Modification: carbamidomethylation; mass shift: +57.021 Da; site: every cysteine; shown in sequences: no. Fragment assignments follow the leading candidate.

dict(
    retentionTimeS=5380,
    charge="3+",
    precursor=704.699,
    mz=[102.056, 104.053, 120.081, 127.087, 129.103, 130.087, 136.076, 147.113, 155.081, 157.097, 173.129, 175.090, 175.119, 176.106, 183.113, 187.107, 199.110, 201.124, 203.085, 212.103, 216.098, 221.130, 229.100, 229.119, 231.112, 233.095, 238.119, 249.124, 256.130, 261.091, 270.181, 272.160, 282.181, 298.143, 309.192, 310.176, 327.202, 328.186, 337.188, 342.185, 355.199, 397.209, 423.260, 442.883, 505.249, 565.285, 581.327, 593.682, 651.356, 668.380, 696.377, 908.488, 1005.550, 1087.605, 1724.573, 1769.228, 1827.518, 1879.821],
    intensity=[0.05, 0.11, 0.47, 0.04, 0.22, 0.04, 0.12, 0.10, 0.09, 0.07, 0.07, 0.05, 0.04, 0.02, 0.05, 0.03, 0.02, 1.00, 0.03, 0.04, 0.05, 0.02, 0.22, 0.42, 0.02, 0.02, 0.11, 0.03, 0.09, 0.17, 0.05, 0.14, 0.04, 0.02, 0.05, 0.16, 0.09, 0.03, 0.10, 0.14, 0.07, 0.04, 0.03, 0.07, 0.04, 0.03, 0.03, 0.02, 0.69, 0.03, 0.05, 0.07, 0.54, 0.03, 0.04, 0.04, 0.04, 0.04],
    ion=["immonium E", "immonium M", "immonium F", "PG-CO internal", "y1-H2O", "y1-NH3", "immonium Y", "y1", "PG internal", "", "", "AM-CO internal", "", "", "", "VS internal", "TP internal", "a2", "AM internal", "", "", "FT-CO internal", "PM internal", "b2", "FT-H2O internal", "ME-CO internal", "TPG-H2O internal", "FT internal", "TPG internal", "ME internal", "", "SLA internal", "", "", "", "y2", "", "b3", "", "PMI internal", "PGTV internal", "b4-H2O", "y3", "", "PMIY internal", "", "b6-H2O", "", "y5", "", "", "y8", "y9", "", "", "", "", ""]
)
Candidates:
1) DLVSLAMEFTPGTVPMIYK [good]
Mods: none
Chemical formula: C97H154N20O28S2
Bond coverage: 8 of 18
Order taken from the database: D1-L2, S4-T10, G12-V14, P15-M16

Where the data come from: Sample conditions: material: cell pellet. Proteins were proteolysed with trypsin. Mass spectrometer used: Q Exactive.